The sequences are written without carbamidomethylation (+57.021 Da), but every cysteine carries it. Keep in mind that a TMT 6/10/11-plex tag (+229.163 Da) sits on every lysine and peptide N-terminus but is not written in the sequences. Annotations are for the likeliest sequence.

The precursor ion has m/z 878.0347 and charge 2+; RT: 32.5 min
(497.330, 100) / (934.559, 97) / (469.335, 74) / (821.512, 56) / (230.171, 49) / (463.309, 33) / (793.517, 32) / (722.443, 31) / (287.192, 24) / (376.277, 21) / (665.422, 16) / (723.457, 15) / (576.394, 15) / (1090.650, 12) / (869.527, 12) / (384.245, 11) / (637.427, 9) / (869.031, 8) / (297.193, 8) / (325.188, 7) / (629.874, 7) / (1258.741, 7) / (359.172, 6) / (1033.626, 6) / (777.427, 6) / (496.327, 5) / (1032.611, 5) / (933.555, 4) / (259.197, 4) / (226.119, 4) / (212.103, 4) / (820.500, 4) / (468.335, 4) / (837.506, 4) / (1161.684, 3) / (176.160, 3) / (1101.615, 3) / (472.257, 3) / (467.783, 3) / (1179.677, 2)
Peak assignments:
376.277  y1 +K
463.309  y2 +S
576.394  y3 +L
723.457  y4 +F
837.506  y5 +N
934.559  y6 +P
467.783  y6(2+)
1033.626  y7 +V
1090.650  y8 +G
1161.684  y9 +A
1258.741  y10 +P
629.874  y10(2+)
287.192  b1 +G
384.245  b2 +P
497.330  b3 +I
665.422  b5 +PA
722.443  b6 +G
821.512  b7 +V
1032.611  b9 +PN
1179.677  b10 +F
259.197  a1
469.335  a3
637.427  a5
793.517  a7
869.031  precursor-H2O(2+)
869.527  precursor-NH3(2+)
212.103  int PN
226.119  int PAG
325.188  int PAGV
359.172  int PNF
472.257  int PNFL
230.171  cleaved tag
Peptide: GPIPAGVPNFLSK
Assignment confidence: very strong
Other contenders: -
PTMs: only the fixed ones | Chemical formula: C77[13C]8H137N17[15N]2O20 | Monoisotopic mass: 1754.0496 Da | Mass error: +3.0 ppm | Explained intensity: 95% | Cleavages seen: 12 of 12 | Source protein: FAS1 domain-containing protein (CHLRE_09g394200v5, A0A2K3DDA0) | Organism: Chlamydomonas reinhardtii | Measured neutral mass: 1754.055 Da

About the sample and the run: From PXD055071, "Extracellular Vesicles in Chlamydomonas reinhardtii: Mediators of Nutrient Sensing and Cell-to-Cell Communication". Source species: Chlamydomonas reinhardtii. The sample: material: extracellular vesicles from culture medium. Protease for the digest: trypsin. Setup: Orbitrap Fusion, HCD.